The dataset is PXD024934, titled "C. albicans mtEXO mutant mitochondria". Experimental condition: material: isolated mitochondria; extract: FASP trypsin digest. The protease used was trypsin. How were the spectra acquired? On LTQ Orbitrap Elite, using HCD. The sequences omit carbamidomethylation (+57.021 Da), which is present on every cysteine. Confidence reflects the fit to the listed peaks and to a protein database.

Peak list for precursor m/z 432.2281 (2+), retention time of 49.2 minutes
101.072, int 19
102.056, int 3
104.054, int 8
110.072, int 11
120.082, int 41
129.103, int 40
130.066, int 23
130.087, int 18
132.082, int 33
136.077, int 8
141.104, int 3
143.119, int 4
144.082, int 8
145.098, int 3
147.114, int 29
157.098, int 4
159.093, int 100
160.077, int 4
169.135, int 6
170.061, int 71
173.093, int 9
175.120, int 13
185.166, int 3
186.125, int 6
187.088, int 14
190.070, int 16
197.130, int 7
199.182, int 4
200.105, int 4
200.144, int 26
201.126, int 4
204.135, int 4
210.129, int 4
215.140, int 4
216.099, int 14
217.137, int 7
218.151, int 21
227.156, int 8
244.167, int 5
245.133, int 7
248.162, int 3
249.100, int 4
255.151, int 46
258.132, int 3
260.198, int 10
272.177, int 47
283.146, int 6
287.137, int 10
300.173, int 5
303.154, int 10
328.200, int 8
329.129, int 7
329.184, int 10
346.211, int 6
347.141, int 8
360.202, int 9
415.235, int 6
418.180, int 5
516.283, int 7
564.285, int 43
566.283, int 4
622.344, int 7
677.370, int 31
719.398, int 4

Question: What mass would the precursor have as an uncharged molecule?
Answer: 862.442 Da, which is the difference m/z − 1.00728 multiplied by 2.

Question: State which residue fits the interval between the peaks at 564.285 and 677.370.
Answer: Delta = 113.085; match: leucine or isoleucine (L/I) (residue mass 113.084).

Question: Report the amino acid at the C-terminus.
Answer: K = lysine.

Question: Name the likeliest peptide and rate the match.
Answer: WLMSQAK
Confidence: 0.99

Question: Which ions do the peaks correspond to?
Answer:
- y1, 147.114
- y2, 218.151
- y3, 346.211
- y5, 564.285
- y6, 677.370
- b2, 300.173
- y1-H2O, 129.103
- y1-NH3, 130.087
- y2-NH3, 201.126
- y3-H2O, 328.200
- y3-NH3, 329.184
- y4-H2O, 415.235
- a2, 272.177
- internal-SQA, 287.137
- internal-MSQ-H2O, 329.129
- internal-MSQ, 347.141
- internal-MSQA, 418.180
- imm Q, 101.072
- imm M, 104.054
- imm W, 159.093

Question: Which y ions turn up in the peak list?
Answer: y1, y2, y3, y5 and y6.